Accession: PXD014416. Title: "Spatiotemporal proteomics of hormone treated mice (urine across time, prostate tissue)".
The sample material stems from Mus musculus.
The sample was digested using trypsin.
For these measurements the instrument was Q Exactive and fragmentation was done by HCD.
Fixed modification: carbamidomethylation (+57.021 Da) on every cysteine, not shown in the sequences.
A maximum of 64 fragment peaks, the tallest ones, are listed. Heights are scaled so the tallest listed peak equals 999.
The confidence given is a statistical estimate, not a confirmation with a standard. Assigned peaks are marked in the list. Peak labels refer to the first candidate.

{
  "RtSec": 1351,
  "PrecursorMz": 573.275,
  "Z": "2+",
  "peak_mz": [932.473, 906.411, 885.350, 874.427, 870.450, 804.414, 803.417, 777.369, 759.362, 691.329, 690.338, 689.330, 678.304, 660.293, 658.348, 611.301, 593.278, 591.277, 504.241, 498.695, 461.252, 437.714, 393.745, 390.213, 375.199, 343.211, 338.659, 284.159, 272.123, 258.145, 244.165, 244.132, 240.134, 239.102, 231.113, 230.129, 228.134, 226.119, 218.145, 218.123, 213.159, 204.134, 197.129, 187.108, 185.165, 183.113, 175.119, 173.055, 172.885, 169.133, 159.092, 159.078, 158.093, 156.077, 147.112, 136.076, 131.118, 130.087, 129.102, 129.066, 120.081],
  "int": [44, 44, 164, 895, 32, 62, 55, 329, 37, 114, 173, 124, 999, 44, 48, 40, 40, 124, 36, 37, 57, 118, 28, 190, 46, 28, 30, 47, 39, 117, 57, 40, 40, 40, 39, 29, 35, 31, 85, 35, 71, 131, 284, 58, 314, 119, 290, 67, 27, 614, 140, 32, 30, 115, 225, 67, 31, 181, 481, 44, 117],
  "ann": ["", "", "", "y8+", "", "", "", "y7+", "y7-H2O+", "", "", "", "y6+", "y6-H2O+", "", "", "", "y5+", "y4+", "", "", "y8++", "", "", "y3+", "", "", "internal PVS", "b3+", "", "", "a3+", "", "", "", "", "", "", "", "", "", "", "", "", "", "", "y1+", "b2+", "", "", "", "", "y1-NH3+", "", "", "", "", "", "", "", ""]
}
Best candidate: DGVPVSSEAER [99%]
Modifications: none; Theoretical neutral mass: 1144.5360 Da; Bonds covered: 8 of 10; Source protein: Endoplasmic reticulum-Golgi intermediate compartment protein 3 (Ergic3, Q9CQE7); Taxon: Mus musculus; Neutral mass: 1144.535 Da; Order not shown by the fragments: D1-G2, A9-E10